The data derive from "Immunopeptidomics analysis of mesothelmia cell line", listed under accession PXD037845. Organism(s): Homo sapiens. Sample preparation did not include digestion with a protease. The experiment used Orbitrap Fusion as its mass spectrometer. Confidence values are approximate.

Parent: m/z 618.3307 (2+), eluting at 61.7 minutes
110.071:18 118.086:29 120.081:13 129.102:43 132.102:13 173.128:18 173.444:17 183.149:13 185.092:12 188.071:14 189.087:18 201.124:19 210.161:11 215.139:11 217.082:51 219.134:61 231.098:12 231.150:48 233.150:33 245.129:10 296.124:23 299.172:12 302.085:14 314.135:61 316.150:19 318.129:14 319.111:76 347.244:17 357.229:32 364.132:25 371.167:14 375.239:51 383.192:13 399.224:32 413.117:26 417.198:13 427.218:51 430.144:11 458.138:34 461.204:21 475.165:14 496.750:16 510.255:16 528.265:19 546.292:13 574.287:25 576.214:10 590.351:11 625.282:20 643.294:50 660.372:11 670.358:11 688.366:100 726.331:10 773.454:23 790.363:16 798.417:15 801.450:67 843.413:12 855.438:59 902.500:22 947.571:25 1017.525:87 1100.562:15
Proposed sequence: KVFPSEITDTV, probability 99%
PTMs: none
Chemical formula: C56H90N12O19
Theoretical neutral mass: 1234.6445 Da
Explained intensity: 50%
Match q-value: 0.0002
Residues the ladder does not order: K1-F3, P4-E6
Matched peaks: [(118.086, "y1"), (120.081, "imm. F"), (201.124, "y2-H2O"), (210.161, "b2-H2O"), (219.134, "y2"), (296.124, "internal-PSE-H2O"), (314.135, "internal-PSE"), (316.150, "y3-H2O"), (318.129, "internal-TDT"), (347.244, "a3"), (357.229, "b3-H2O"), (375.239, "b3"), (417.198, "y4-H2O"), (427.218, "internal-PSEI"), (461.204, "internal-FPSE"), (528.265, "internal-PSEIT"), (643.294, "internal-PSEITD"), (660.372, "a6"), (670.358, "b6-H2O"), (688.366, "b6"), (773.454, "a7"), (801.450, "b7"), (843.413, "y8-H2O"), (902.500, "b8"), (1017.525, "b9"), (1100.562, "b10-H2O")]